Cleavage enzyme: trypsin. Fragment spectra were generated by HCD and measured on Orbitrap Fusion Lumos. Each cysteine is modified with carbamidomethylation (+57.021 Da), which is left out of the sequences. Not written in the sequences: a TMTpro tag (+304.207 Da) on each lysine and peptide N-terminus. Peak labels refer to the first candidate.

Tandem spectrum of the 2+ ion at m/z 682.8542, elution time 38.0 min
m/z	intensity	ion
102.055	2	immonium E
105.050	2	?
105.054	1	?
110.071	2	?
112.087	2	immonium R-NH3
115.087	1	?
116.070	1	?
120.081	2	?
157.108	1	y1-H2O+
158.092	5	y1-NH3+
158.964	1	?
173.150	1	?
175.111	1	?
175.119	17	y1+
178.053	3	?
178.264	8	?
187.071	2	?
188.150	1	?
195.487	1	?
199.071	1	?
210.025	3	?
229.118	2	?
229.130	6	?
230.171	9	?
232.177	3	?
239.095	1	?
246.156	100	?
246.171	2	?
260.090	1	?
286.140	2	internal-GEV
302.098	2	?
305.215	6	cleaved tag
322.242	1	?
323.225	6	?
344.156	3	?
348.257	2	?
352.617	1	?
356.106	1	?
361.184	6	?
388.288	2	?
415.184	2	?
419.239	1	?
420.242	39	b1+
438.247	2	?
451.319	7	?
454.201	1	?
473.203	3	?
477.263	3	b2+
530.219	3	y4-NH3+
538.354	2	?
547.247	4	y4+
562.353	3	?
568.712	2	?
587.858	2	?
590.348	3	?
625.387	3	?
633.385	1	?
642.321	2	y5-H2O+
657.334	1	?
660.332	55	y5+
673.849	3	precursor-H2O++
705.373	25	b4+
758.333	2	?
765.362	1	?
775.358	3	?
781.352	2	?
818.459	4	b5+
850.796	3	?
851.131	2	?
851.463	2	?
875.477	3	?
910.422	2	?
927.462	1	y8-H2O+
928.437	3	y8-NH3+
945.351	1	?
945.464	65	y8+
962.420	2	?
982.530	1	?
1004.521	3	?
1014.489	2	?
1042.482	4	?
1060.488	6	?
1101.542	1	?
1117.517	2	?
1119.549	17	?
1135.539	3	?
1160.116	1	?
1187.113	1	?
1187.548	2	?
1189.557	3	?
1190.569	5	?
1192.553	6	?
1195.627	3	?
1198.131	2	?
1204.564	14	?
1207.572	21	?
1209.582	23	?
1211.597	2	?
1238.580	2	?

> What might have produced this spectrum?
DGEVLEDQR, 85%; something else, 15%

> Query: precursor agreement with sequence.
Since the calculated m/z is 682.8525, the error works out to +2.5 ppm.

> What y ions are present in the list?
y1, y4, y5 and y8.